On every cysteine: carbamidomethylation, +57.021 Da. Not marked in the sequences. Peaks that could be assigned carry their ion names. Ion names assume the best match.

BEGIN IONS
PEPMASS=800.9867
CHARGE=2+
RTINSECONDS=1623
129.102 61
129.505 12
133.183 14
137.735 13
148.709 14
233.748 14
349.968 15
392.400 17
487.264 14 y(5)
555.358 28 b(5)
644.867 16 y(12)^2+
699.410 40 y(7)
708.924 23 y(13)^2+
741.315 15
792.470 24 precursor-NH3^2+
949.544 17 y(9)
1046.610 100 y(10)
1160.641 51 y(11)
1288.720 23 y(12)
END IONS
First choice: ALKKNPHIIVGTPGR 0.99
Mods: none | Chemical formula: C72H125N23O18 | Calculated mass: 1599.9573 Da | Error: +1.0 ppm | Share of listed intensity explained: 66% | Order taken from the database: A1-L2, H7-I8, I9-V10, G11-R15

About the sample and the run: Species sampled: Bacillus atrophaeus ATCC 9372. Experimental condition: strain: ATCC 9372; material: spores; extract: SDS-PAGE single band, trypsin digest. The protease used was trypsin. Spectrometer: Q Exactive HF.